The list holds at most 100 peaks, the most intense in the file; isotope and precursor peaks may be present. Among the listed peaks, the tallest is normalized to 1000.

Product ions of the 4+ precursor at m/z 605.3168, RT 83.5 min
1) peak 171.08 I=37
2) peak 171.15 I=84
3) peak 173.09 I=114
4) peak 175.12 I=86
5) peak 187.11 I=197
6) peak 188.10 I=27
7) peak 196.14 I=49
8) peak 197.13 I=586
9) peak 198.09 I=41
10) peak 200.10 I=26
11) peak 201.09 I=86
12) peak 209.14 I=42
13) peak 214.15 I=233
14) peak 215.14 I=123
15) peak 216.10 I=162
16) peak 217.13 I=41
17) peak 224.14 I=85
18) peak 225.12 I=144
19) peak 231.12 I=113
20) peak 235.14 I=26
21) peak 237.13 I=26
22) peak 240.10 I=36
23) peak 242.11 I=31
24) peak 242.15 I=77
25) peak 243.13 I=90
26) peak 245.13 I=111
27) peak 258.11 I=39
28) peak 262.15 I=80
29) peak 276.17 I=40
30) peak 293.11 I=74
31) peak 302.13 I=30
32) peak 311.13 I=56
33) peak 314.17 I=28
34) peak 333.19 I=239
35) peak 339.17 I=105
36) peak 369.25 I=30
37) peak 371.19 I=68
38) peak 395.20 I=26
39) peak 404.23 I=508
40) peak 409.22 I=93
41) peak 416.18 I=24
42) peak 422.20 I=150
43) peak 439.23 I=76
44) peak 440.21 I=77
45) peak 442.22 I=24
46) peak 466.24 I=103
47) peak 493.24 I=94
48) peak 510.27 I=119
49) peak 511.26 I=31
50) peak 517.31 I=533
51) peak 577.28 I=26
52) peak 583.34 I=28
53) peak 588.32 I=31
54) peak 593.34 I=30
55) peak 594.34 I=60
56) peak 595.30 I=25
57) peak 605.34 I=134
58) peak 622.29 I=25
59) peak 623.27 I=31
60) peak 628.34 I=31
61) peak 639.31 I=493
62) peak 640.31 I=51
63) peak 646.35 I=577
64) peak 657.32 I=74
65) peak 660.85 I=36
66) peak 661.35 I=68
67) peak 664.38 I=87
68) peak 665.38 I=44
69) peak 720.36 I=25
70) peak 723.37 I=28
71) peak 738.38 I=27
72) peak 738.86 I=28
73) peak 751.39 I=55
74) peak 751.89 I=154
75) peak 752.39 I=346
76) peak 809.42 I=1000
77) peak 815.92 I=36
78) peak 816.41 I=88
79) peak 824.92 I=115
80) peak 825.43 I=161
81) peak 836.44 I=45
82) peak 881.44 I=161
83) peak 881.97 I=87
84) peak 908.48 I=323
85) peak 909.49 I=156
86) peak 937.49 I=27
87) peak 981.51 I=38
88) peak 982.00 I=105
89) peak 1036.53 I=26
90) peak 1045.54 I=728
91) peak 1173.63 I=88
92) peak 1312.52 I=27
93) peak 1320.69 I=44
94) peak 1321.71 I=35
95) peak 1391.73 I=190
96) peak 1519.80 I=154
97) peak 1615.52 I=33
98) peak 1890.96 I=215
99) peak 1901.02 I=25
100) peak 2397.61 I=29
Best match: QLNTAELEQAFKHVYELAASR
Match probability: 0.99
Competing matches: none close
Modified residues: none
Molecular formula: C107H168N30O34
Monoisotopic mass: 2417.2339 Da
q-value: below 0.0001
Source protein: Carnitine O-acetyltransferase, mitochondrial (SMACR_01845, A0A8S9A5W8)
Species: Sordaria macrospora
Observed mass: 2417.238 Da
Matched peaks: [(173.09, "internal TA"), (175.12, "y1"), (188.10, "internal NT-CO"), (198.09, "internal NT-H2O"), (200.10, "internal QA"), (201.09, "internal AE"), (209.14, "internal HV-CO"), (214.15, "a2"), (215.14, "internal EL-CO"), (216.10, "internal NT"), (224.14, "b2-H2O"), (225.12, "b2-NH3"), (237.13, "internal HV"), (240.10, "internal EQ-H2O"), (242.15, "b2"), (243.13, "internal EL"), (245.13, "y2-NH3"), (258.11, "internal EQ"), (262.15, "y2"), (276.17, "internal FK"), (293.11, "internal YE"), (302.13, "internal TAE"), (314.17, "internal AEL"), (333.19, "y3"), (339.17, "b3-NH3"), (371.19, "internal LEQ"), (404.23, "y4"), (416.18, "internal NTAE"), (439.23, "b4-H2O"), (440.21, "b4-NH3"), (510.27, "b5-H2O"), (517.31, "y5"), (628.34, "y6-H2O"), (639.31, "b6-H2O"), (646.35, "y6"), (657.32, "b6"), (660.85, "y11++"), (751.39, "y13-H2O++"), (751.89, "y13-NH3++"), (752.39, "b7-H2O"), (809.42, "y7"), (815.92, "y14-H2O++"), (816.41, "y14-NH3++"), (824.92, "y14++"), (881.44, "b8-H2O"), (908.48, "y8"), (981.51, "y17++"), (1045.54, "y9"), (1173.63, "y10"), (1391.73, "y12"), (1519.80, "y13"), (1890.96, "y16")]

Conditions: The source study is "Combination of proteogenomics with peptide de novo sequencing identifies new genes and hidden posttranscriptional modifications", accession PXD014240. The material is from Sordaria macrospora. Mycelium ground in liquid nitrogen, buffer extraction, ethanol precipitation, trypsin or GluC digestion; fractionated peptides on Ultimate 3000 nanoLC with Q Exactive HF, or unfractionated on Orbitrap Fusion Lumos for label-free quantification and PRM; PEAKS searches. Experimental condition: strain: R19027 (wild type); genotype: wild type; genome: PRJNA391581; material: mycelium; time: 7 days; medium: BMM liquid medium; method: trypsin digestion, pH 8. Enzyme used for proteolysis: trypsin.